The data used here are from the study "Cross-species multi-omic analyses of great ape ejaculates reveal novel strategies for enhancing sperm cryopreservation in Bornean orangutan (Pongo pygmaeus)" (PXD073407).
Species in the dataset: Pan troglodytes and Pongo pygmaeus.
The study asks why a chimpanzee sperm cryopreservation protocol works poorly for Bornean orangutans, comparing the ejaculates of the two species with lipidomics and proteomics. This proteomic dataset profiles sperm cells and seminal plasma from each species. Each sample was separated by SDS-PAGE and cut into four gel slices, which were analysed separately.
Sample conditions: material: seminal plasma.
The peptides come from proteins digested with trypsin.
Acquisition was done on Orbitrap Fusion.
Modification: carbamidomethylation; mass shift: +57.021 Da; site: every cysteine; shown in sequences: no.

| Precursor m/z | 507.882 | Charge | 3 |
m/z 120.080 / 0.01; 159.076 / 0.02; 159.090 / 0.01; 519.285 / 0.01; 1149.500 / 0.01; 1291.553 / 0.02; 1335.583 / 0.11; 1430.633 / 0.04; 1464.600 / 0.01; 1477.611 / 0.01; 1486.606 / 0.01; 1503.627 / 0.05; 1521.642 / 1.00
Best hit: none found